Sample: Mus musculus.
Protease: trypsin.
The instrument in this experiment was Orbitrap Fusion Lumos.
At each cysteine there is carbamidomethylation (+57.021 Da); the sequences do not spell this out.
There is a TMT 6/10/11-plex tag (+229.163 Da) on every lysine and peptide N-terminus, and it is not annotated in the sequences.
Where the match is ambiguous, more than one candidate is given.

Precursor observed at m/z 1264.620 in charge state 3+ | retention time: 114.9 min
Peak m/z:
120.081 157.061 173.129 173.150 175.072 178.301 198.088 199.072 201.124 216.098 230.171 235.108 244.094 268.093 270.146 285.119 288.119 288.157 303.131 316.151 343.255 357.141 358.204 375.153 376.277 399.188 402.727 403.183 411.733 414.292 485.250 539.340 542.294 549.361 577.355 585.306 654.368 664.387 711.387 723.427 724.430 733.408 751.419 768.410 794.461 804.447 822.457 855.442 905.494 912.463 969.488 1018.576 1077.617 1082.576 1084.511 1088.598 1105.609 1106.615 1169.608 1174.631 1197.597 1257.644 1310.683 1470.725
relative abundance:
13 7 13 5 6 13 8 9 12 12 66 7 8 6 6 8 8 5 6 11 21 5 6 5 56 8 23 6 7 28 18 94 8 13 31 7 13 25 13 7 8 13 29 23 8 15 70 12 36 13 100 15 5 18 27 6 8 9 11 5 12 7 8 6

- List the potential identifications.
  LAYSSAM(ox)LSSAESSLDFSQSSSLLN(deam)GGSGGDYK - probable

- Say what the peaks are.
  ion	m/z
b7	969.488
y2	539.340
b6	822.457
tag ion	230.171
y1	376.277
b7-CH4SO	905.494
b3	577.355
b5	751.419
b2	414.292
y9	1084.511
b4	664.387
y5	768.410
b1	343.255
y8²⁺	485.250
b8	1082.576
b8-CH4SO	1018.576
b6-H2O	804.447
LS-CO internal	173.129
imm F	120.081
y4	711.387
a3	549.361
y7	912.463
b5-H2O	733.408
y3	654.368
SQ internal	216.098
LS internal	201.124
y6	855.442
y10	1197.597
b9	1169.608
SLD internal	316.151
b9-CH4SO+i	1106.615
SQS-H2O internal	285.119
a6	794.461
SQ-H2O internal	198.088
SAE internal	288.119
y11	1310.683
b9-CH4SO	1105.609
a5	723.427
AY internal	235.108
SS-H2O internal	157.061
SQS internal	303.131
LSS-H2O internal	270.146
SS internal	175.072
SSLD internal	403.183
SSAE internal	375.153
LSS internal	288.157